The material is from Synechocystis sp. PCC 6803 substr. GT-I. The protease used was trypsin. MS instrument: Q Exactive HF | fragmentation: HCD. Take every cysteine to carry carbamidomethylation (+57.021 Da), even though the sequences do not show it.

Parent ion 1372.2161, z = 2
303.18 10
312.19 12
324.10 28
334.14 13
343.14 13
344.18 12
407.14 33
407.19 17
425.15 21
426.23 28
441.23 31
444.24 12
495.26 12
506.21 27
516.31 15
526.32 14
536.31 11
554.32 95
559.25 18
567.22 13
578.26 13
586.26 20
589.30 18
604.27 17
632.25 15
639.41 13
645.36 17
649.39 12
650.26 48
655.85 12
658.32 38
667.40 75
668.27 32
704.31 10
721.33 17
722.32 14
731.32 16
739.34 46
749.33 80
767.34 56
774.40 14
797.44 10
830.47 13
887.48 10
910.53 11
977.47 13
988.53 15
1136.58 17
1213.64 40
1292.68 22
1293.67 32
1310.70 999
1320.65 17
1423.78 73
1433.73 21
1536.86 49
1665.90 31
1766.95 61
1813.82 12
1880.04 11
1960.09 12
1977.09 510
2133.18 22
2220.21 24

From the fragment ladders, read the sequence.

The precursor appears at m/z 1372.2161 with charge 2+; its neutral mass is 2742.418 Da.

Stepping through the y ions from the C-terminus, beginning from water plus a proton (19.018):
y 516.31: +497.29 = residues not identified by this step
y 645.36: +129.05 = E
y 774.40: +129.04 = E
y 887.48: +113.08 = L/I
y 988.53: +101.05 = T
y 1213.64: +225.11 = maybe P + Q; order not shown
y 1310.70: +97.06 = P
y 1423.78: +113.08 = L/I
y 1536.86: +113.08 = L/I
y 1665.90: +129.04 = E
y 1766.95: +101.05 = T
y 1880.04: +113.09 = L/I
y 1977.09: +97.05 = P
y 2133.18: +156.09 = maybe R, or G + V; order not shown
y 2220.21: +87.03 = S
Delta mass, final y ion to intact peptide (MH+): 523.21 = residues not identified by this step

b series, N-terminal residue first, counted from a proton (1.007):
b2 324.10: +323.09 = maybe C(+57.02) + Y; order not shown
b3 425.15: +101.05 = T
b 668.27: +243.12 = maybe D + K, or G + W, or R + S; order not shown
b 767.34: +99.07 = V
b 977.47: +210.13 = maybe L/I + P; order not shown
b 1320.65: +343.18 = residues not identified by this step
b 1433.73: +113.08 = L/I

b 425.15 plus y 2220.21 differs from the neutral mass plus two protons by 99.07 = V
b 668.27 plus y 2133.18 differs from the neutral mass plus two protons by 57.02 = G

Result: <gap 323.09>TVSGVPLTELLP<gap 225.11>TLEE<gap 497.29>, incomplete where a mass is shown. Leu and Ile weigh the same, so both are written L.

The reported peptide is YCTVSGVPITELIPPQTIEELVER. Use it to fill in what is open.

The gap of 323.09 is YC[+57.0215], calculated 323.094.
The gap of 225.11 is PQ, calculated 225.111.
The gap of 497.29 is LVER, calculated 497.296.
Peptide mass: 2742.415 Da (calculated).

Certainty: firm
Fragment matches: 516.31 y4; 645.36 y5; 774.40 y6; 887.48 y7; 988.53 y8; 1213.64 y10; 1310.70 y11; 1423.78 y12; 1536.86 y13; 1665.90 y14; 1766.95 y15; 1880.04 y16; 1977.09 y17; 2133.18 y19; 2220.21 y20; 324.10 b2; 425.15 b3; 668.27 b6; 767.34 b7; 977.47 b9; 1320.65 b12; 1433.73 b13; 1292.68 y11-H2O; 1293.67 y11-NH3; 407.14 b3-H2O; 506.21 b4-H2O; 650.26 b6-H2O; 749.33 b7-H2O; 739.34 a7; 312.19 internal PIT; 344.18 internal ITE; 441.23 internal PITE; 554.32 internal PITEL; 667.40 internal PITELI